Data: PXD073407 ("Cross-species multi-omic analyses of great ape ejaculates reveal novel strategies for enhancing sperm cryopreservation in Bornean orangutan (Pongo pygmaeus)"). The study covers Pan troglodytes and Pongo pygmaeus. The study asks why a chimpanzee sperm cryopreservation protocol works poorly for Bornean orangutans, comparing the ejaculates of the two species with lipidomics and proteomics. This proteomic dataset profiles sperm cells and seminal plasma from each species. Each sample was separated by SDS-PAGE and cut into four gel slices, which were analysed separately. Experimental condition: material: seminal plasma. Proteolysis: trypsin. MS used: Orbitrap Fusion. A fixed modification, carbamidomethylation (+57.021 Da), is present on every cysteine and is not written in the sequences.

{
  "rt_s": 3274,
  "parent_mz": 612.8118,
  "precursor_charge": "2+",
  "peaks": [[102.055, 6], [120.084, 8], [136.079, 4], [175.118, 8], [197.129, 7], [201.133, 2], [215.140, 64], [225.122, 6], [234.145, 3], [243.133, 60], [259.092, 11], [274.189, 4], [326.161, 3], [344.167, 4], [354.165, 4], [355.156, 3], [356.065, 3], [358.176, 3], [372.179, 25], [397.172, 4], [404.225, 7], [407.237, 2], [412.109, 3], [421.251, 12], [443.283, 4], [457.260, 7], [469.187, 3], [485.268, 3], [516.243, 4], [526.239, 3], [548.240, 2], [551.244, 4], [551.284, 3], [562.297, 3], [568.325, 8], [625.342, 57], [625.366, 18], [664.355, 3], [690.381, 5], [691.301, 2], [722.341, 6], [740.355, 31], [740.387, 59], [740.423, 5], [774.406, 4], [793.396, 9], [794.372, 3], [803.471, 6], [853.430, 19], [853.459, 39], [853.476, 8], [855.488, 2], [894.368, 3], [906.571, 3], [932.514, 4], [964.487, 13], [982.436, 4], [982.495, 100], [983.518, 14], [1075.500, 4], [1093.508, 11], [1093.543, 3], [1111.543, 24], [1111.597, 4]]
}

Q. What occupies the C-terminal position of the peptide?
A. Arginine (R)

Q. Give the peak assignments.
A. 175.118: y1+ +R | 274.189: y2+ +V | 421.251: y3+ +F | 568.325: y4+ +F | 625.342: y5+ +G | 740.387: y6+ +D | 853.459: y7+ +I | 982.495: y8+ +E | 1111.543: y9+ +E | 243.133: b2+ +LE | 372.179: b3+ +E | 485.268: b4+ +I | 404.225: y3-NH3+ | 964.487: y8-H2O+ | 1093.543: y9-H2O+ | 225.122: b2-H2O+ | 354.165: b3-H2O+ | 215.140: a2+ | 259.092: EE internal | 102.055: imm. E | 120.084: imm. F

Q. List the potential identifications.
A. LEEIDGFFVR [secure]

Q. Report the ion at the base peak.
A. Ion: y8+. m/z: 982.495. Corresponds to the last 8 residues (EIDGFFVR), charge 1+.

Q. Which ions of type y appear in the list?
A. y1, y2, y3, y4, y5, y6, y7, y8 and y9.

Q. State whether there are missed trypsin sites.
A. No missed sites.